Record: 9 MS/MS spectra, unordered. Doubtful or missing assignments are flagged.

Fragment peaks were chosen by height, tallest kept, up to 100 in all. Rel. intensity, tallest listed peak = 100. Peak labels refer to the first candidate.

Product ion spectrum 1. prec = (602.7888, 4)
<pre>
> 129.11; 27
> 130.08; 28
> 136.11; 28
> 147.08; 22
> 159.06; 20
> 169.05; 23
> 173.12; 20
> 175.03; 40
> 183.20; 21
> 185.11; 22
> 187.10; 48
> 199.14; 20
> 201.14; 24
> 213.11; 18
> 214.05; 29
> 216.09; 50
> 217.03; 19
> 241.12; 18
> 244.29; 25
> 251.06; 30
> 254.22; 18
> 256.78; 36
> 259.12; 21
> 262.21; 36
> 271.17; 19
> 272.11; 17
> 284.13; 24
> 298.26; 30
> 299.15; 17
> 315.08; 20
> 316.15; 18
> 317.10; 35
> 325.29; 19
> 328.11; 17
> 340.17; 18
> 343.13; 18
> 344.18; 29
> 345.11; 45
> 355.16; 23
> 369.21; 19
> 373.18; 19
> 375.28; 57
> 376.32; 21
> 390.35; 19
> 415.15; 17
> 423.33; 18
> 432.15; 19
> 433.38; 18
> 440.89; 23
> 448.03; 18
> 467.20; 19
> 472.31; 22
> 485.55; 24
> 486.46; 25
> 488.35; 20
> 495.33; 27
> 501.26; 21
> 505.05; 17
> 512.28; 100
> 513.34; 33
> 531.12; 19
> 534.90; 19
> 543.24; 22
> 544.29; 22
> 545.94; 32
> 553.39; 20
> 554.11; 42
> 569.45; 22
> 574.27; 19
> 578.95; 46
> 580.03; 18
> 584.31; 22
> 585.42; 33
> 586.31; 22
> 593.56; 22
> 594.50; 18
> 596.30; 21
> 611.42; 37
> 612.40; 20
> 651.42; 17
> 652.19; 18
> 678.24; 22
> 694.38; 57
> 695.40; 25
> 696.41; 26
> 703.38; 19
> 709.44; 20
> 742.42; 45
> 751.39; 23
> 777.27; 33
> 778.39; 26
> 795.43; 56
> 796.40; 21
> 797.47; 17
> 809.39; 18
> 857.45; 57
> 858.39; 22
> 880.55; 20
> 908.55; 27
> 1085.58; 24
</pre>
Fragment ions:
mz,ion
136.11,Imm-Y
175.03,y1
256.78,y4++
262.21,y2
325.29,a3
375.28,y3
512.28,y4
513.34,y4 M+1
611.42,y5
694.38,b6
695.40,b6 M+1
742.42,y6
795.43,b7
796.40,b7 M+1
857.45,y7
858.39,y7 M+1
880.55,a8
908.55,b8
1085.58,y9
Sequence: VPRPEDTLT(ph)YADLDMVHLSR - 75%; or VPRPEDTLTY(ph)ADLDMVHLSR - 25%
The doubt is over which residue is modified.

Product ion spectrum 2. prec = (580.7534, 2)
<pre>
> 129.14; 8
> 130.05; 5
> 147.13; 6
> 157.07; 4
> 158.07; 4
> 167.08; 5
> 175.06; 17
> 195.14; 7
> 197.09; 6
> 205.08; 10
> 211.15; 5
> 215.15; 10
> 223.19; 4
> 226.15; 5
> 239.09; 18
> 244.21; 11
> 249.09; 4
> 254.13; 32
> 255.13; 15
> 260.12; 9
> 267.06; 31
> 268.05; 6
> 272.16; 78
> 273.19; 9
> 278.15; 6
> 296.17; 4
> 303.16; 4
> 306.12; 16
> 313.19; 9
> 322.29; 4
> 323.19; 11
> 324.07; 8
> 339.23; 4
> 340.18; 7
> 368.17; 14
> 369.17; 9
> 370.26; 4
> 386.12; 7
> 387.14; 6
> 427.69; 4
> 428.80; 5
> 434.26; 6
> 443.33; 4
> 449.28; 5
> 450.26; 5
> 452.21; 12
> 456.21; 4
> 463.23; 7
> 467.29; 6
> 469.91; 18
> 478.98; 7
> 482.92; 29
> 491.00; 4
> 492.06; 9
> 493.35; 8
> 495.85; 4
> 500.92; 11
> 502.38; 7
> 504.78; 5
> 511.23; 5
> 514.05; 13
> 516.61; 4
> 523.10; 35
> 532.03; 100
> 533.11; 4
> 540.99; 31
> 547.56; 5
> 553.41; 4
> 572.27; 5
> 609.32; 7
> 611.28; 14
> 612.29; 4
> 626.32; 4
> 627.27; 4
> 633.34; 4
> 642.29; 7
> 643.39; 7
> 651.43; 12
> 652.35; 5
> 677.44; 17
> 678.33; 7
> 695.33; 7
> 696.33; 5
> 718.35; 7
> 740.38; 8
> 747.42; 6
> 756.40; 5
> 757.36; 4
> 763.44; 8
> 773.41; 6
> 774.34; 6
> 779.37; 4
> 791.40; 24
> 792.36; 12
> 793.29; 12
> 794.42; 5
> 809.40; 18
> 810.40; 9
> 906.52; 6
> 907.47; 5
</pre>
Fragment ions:
mz,ion
129.14,a1
157.07,y1-H2O
158.07,y1-NH3
175.06,y1
226.15,a2
254.13,b2
272.16,y2
313.19,b4++
532.03,p-H3PO4++
779.37,y5
791.40,b6-H3PO4
809.40,y6-H3PO4
810.40,y6-H3PO4 M+1
906.52,y7-H3PO4
Sequence: RPKY(ph)S(ph)PPR - 98%
Elemental formula: C45H75N15O17P2 | Matched intensity: 31% | Bonds covered: 5 of 7

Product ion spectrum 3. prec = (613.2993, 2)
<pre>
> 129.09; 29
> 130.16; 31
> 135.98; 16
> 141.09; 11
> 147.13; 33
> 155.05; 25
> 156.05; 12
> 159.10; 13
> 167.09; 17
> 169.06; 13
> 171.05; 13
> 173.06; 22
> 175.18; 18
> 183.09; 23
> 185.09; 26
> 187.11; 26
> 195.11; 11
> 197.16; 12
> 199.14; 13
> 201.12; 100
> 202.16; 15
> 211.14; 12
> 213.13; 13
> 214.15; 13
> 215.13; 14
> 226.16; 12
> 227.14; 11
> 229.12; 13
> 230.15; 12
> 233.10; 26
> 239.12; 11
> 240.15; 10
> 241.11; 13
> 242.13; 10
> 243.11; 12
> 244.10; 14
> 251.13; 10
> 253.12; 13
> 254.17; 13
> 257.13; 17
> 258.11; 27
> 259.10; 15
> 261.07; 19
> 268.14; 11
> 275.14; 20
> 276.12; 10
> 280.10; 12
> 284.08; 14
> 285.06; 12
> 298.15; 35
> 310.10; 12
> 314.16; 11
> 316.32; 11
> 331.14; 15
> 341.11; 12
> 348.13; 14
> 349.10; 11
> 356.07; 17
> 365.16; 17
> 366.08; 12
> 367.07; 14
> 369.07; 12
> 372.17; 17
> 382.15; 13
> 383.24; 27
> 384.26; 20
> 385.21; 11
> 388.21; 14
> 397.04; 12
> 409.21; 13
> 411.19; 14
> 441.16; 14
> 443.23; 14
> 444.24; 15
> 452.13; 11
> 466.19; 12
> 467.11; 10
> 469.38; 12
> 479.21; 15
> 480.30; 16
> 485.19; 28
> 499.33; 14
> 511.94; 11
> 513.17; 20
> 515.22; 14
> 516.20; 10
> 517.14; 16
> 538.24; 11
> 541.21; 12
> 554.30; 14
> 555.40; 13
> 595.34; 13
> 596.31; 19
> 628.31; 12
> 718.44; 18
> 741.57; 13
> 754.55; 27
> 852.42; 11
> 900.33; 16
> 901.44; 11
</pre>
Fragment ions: -
Sequence: no confident match

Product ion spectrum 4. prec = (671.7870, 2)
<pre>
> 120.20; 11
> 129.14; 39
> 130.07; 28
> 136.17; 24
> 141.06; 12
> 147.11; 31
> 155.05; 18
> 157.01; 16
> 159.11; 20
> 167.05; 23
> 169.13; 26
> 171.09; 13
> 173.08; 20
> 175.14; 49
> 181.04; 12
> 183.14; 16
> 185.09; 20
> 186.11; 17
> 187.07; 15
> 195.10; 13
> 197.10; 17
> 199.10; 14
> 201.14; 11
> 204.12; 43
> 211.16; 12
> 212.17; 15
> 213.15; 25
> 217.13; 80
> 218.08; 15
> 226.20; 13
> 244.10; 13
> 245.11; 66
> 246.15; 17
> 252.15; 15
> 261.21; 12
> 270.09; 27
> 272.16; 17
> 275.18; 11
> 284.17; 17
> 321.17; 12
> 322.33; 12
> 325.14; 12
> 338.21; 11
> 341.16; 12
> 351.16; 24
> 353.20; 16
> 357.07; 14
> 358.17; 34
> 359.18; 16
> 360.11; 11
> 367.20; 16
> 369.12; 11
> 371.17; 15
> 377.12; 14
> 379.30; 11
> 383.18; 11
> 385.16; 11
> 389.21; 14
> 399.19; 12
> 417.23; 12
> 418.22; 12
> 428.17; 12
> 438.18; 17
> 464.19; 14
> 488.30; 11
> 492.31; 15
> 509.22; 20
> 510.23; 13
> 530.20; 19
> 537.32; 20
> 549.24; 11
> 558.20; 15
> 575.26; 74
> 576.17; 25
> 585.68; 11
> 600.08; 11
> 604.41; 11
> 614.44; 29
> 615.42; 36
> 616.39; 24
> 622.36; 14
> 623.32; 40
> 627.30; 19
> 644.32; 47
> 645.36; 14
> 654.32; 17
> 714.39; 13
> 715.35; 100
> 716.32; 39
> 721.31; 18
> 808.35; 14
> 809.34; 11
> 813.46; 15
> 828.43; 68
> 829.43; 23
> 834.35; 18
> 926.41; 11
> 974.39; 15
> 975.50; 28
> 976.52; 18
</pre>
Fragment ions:
mz,ion
120.20,Imm-F
155.05,b2-H2O
173.08,b2
175.14,y1
252.15,b3-H2O
270.09,b3
358.17,y7-H3PO4++
377.12,y3
389.21,a4
399.19,b4-H2O
417.23,b4
530.20,b5
575.26,y5
576.17,y5 M+1
644.32,y6-H3PO4
645.36,y6-H3PO4 M+1
715.35,y7-H3PO4
716.32,y7-H3PO4 M+1
813.46,y7
828.43,y8-H3PO4
829.43,y8-H3PO4 M+1
926.41,y8
975.50,y9-H3PO4
976.52,y9-H3PO4 M+1
Sequence: GDPFLAS(ph)PTSDR - 99%
Elemental formula: C54H84N15O23P | Matched intensity: 34% | Bonds covered: 7 of 11

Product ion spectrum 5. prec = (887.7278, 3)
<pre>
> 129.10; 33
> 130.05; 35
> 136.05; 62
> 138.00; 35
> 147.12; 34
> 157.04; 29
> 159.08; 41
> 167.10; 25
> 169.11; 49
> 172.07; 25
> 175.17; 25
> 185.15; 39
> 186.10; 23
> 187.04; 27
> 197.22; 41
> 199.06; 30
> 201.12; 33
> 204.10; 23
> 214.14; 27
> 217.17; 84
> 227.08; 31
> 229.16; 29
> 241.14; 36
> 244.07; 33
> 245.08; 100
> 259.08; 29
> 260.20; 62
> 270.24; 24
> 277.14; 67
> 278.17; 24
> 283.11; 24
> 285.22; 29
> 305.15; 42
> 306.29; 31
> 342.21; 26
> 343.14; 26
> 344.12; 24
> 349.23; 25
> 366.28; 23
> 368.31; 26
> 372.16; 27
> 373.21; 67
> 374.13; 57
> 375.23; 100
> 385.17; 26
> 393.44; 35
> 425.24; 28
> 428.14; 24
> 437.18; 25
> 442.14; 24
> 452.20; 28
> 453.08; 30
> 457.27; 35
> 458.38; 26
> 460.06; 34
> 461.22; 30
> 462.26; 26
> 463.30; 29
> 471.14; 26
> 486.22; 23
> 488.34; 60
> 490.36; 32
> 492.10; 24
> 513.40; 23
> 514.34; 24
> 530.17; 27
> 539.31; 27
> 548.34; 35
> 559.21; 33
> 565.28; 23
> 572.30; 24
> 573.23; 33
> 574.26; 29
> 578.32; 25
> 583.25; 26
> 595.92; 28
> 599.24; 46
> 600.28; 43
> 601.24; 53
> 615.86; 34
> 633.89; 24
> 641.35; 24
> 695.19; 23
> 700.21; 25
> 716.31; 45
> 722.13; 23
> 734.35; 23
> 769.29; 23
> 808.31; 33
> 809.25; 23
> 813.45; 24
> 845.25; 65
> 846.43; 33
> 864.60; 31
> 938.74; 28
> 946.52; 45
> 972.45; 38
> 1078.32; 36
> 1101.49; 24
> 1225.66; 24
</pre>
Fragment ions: -
Sequence: unassigned

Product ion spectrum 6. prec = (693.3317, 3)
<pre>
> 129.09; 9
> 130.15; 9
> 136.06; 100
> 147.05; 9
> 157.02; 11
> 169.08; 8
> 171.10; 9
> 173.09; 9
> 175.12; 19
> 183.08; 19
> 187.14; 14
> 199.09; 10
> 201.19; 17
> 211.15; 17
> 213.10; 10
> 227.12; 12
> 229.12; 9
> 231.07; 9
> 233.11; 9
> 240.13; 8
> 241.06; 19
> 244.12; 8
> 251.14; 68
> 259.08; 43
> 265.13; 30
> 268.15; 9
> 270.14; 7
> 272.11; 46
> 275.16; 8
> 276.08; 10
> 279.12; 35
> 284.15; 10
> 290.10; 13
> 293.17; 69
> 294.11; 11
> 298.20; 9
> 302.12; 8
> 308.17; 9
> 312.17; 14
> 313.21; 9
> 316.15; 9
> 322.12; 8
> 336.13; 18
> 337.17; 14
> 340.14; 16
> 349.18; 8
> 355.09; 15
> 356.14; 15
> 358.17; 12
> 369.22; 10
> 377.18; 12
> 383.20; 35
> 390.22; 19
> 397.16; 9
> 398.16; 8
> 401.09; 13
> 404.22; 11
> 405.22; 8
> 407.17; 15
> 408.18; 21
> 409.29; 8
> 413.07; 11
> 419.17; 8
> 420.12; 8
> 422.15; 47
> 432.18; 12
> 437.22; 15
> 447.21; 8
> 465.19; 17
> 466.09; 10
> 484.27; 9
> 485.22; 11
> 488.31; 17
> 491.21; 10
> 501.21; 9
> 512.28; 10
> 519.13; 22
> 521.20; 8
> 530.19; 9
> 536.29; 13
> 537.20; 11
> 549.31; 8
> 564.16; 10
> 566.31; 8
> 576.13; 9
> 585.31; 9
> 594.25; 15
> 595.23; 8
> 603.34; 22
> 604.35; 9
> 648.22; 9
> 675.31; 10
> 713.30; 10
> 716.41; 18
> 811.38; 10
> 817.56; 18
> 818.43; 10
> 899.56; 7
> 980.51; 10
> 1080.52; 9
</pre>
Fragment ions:
mz,ion
129.09,a1
136.06,Imm-Y
173.09,b3++
175.12,y1
240.13,b2-H2O
270.14,y2-H2O
302.12,y5++
383.20,y3-H2O
422.15,b8-H3PO4++
488.31,y4
585.31,y5-H2O
603.34,y5
604.35,y5 M+1
713.30,b7-H3PO4
716.41,y6
811.38,b7
817.56,y7
818.43,y7 M+1
899.56,b9-H3PO4
980.51,y8
Sequence: RTSS(ph)IADEGTYTLDSILR - 40%; or RTS(ph)SIADEGTYTLDSILR - 35%; or RT(ph)SSIADEGTYTLDSILR - 20%
The doubt is over which residue is modified.

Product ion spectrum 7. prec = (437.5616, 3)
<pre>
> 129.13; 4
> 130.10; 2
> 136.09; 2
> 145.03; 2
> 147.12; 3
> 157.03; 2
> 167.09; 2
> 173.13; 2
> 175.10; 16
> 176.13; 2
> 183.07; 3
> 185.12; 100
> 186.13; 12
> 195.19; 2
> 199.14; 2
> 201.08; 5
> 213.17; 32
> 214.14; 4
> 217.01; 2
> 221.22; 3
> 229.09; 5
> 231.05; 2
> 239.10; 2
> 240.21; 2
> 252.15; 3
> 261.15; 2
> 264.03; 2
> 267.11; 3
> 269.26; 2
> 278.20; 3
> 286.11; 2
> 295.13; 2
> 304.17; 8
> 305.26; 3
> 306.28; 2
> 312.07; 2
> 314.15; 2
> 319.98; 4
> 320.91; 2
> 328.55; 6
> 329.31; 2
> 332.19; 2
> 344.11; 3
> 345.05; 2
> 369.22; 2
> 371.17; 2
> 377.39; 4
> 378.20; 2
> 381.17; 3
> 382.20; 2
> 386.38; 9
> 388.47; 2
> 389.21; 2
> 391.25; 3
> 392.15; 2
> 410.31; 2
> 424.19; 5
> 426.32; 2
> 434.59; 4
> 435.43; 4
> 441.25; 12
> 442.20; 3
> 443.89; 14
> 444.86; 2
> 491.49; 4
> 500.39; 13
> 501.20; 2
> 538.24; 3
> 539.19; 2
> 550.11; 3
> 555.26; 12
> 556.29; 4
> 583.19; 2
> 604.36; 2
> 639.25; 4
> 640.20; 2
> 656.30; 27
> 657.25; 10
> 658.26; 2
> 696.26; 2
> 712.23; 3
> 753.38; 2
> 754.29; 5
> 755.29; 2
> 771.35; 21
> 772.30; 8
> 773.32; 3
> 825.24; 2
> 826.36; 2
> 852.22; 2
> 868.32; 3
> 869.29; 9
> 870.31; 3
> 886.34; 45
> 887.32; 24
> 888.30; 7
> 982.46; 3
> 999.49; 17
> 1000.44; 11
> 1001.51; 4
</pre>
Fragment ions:
mz,ion
175.10,y1
185.12,a2
213.17,b2
304.17,y2
386.38,y6++
424.19,y3-NH3
441.25,y3
442.20,y3 M+1
443.89,y7++
500.39,y8++
538.24,y4-NH3
555.26,y4
556.29,y4 M+1
656.30,y5
657.25,y5 M+1
771.35,y6
772.30,y6 M+1
869.29,y7-NH3
870.31,y7-NH3 M+1
886.34,y7
887.32,y7 M+1
999.49,y8
1000.44,y8 M+1
Sequence: VLVLDDTNHER - 90%
Elemental formula: C55H91N17O20 | Matched intensity: 66% | Bonds covered: 9 of 10

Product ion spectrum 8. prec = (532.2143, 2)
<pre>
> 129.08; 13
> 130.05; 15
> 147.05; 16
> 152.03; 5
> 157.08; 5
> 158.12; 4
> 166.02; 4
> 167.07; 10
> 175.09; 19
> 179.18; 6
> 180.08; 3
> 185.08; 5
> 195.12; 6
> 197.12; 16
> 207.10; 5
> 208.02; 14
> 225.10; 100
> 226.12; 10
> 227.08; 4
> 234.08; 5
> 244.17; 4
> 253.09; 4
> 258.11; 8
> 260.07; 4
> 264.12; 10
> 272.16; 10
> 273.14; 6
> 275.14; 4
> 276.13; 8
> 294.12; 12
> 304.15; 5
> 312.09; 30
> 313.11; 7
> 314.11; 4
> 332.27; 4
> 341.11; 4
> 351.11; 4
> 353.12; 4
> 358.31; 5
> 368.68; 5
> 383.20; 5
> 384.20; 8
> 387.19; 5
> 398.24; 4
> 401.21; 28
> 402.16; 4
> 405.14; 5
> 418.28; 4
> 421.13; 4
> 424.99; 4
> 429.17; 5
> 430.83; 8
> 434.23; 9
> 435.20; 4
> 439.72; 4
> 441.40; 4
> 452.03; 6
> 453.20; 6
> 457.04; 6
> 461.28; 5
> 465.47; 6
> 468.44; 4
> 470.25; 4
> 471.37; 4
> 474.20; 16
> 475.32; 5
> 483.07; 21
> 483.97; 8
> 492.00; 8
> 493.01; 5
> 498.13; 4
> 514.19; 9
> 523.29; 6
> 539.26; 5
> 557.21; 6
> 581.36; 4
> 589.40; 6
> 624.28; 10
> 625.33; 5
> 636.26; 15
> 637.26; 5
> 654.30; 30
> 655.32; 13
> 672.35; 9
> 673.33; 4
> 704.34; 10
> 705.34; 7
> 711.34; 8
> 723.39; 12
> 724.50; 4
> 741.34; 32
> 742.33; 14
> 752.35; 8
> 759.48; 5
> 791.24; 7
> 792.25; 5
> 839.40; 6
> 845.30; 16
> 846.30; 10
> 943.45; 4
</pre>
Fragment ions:
mz,ion
157.08,y1-H2O
175.09,y1
197.12,a2
207.10,b2-H2O
225.10,b2
294.12,b3-H2O
304.15,y2
312.09,b3
383.20,y3-H2O
384.20,y3-NH3
401.21,y3
402.16,y3 M+1
470.25,y4-H3PO4
557.21,y5-H3PO4
654.30,y6-H3PO4
741.34,y7-H3PO4
742.33,y7-H3PO4 M+1
752.35,y6
791.24,b8-H3PO4
839.40,y7
Sequence: SHSPSS(ph)PER - 75%; or SHSPS(ph)SPER - 20%
The doubt is over which residue is modified.

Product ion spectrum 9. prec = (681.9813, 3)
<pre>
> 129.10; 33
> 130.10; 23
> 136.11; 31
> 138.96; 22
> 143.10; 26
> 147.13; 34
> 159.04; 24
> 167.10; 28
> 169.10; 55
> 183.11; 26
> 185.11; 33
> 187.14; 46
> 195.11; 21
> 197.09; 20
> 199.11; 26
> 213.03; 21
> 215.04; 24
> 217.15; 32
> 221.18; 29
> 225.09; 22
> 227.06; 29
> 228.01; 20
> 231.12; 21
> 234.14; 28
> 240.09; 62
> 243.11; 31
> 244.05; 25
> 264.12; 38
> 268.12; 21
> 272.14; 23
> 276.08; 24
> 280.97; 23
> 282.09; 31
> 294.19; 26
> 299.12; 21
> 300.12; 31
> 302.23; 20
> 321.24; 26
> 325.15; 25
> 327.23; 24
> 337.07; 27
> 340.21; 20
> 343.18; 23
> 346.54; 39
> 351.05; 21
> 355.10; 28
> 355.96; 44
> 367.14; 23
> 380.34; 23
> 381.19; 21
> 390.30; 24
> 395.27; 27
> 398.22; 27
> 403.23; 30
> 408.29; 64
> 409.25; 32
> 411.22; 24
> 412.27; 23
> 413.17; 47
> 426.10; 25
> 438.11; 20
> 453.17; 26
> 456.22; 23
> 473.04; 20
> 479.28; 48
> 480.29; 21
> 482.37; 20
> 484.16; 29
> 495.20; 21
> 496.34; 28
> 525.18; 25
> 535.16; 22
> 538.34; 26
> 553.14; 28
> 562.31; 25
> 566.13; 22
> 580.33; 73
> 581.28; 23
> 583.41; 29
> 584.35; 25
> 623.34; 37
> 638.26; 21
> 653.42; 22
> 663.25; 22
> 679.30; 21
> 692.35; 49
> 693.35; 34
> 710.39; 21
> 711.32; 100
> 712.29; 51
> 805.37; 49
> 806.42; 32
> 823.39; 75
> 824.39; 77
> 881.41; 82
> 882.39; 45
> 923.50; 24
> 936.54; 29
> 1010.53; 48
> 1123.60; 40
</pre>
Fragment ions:
mz,ion
129.10,y1-H2O
147.13,y1
167.10,b2-H2O
185.11,b2
234.14,y2
264.12,b3-H2O
282.09,b3
321.24,y3
398.22,a5
408.29,y4
479.28,y5
480.29,y5 M+1
495.20,b6-H2O
580.33,y6
581.28,y6 M+1
623.34,b7-H2O
710.39,b8-H3PO4
711.32,y7
712.29,y7 M+1
823.39,b9-H3PO4
824.39,y8
881.41,y9
882.39,y9 M+1
936.54,b10-H3PO4
1010.53,y10
1123.60,y11
Sequence: SPPSGSQS(ph)LLEGIMTASSSK - 55%; or SPPSGS(ph)QSLLEGIMTASSSK - 30%; or S(ph)PPSGSQSLLEGIMTASSSK - 5%
The doubt is over which residue is modified.

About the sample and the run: The biological material was derived from Mus musculus. Instrument = Orbitrap Fusion Lumos. The fragment scans are low resolution (about ±0.5 m/z).